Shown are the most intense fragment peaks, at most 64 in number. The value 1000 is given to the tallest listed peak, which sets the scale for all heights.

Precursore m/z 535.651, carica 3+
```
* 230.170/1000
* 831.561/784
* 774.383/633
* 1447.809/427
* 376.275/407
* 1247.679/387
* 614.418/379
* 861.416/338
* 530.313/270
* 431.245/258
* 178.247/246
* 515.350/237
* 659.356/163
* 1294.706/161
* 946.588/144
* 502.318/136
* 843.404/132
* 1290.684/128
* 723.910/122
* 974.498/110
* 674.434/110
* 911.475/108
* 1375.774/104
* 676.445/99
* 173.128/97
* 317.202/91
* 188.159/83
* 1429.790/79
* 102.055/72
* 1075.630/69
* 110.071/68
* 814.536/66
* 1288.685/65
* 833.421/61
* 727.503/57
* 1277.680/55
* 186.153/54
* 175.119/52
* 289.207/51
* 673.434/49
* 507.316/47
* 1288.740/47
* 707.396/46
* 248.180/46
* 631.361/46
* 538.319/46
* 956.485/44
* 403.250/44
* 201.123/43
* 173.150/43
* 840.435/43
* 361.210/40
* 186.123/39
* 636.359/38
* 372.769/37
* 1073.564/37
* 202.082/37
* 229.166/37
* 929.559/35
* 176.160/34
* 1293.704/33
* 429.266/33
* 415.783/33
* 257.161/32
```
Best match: (tmt)-SNVEDSIVRK(tmt)
Match probability: 99%
Other contenders: nothing close
Bond coverage: 9 of 9
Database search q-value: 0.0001
Observed mass: 1603.931 Da
Fragment matches:
376.275 y1
372.769 y4++
831.561 y5
946.588 y6
1075.630 y7
538.319 y7++
1288.740 y9
317.202 b1
431.245 b2
530.313 b3
659.356 b4
774.383 b5
861.416 b6
974.498 b7
1073.564 b8
515.350 y2-NH3
614.418 y3-NH3
727.503 y4-NH3
814.536 y5-NH3
929.559 y6-NH3
636.359 y9-NH3++
843.404 b6-H2O
956.485 b7-H2O
289.207 a1
403.250 a2
502.318 a3
631.361 a4
833.421 a6
173.128 int SI-CO
201.123 int SI
102.055 imm. E
230.170 cleaved tag

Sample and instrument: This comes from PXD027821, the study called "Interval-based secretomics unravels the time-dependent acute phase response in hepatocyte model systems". The sample originates from Homo sapiens. Sample details: material: secretome (cell culture supernatant). Protease used: trypsin. The instrument was Q Exactive.